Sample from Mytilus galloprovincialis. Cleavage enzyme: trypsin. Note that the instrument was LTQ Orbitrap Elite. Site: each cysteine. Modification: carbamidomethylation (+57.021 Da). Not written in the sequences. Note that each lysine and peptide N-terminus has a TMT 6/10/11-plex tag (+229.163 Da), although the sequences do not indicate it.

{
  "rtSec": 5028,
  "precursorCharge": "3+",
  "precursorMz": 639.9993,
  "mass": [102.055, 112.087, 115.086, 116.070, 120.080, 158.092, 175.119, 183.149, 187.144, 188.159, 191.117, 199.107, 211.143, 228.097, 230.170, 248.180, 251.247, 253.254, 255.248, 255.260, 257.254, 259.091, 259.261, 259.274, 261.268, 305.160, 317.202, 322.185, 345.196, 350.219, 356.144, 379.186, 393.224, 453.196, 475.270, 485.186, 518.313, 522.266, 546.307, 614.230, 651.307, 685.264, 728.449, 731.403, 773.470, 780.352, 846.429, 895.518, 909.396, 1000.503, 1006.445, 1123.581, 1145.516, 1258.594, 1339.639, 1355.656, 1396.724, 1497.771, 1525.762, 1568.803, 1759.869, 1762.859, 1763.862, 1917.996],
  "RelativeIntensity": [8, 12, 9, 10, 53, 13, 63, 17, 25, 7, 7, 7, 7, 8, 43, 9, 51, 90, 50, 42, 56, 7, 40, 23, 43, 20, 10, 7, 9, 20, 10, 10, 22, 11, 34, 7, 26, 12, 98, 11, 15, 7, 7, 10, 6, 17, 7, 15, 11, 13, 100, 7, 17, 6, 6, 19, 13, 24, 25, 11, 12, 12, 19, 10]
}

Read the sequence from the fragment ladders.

Precursor record: m/z 639.9993 | charge 3+ | neutral mass 1916.976 Da.

y ions in order from the C-terminus, measured from water plus a proton (19.018):
y1 175.119: +156.101 = R
y2 322.185: +147.066 = F
y3 393.224: +71.039 = A
y4 522.266: +129.042 = E
y5 651.307: +129.041 = E
y6 780.352: +129.045 = E
y7 909.396: +129.044 = E
y8 1006.445: +97.049 = P
Last y -> MH+ (whole peptide): 911.54 = an unresolved gap

From a start of one proton (1.007), the b ions read from the N-terminal end:
b1 317.202: +316.195 = S with the terminal +229.16
b3 475.270: +158.068 = a gap that could be A + S, or G + T
b4 546.307: +71.037 = A
b(n) 1396.724: +850.417 = an unresolved gap
b(n) 1525.762: +129.038 = E
(MH+ - H2O) less the final b ion: 374.21 = an unresolved gap

b 546.307 plus y 1006.445 differs from the neutral mass plus two protons by 366.24 = an unresolved gap

These steps get as far as S<158.068>A<366.24>PEEEEAFR, leaving the gaps open.

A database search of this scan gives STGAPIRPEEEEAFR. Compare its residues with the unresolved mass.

158.068: TG, 158.069 by calculation
366.24: PIR, 366.238 by calculation
Whole peptide: calculated 1916.979 Da, measured 1916.976.

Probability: 0.99
Fragment assignments: y1 +R at 175.119 | y2 +F at 322.185 | y3 +A at 393.224 | y4 +E at 522.266 | y5 +E at 651.307 | y6 +E at 780.352 | y7 +E at 909.396 | y8 +P at 1006.445 | b1 +S at 317.202 | b3 +TG at 475.270 | b4 +A at 546.307 | b11 at 1396.724 | b12 +E at 1525.762 | y1-NH3 at 158.092 | y2-NH3 at 305.160 | y9-NH3 at 1145.516 | y10-NH3 at 1258.594 | y11-NH3 at 1355.656 | b7-NH3 at 895.518 | a4 at 518.313 | a12 at 1497.771 | internal-PI-CO at 183.149 | internal-PI at 211.143 | internal-EE at 259.091 | internal-PEE at 356.144 | internal-PEEE at 485.186 | internal-PEEEE at 614.230 | internal-PEEEEA at 685.264 | E immonium at 102.055 | R-NH3 immonium at 112.087 | F immonium at 120.080 | cleaved tag at 230.170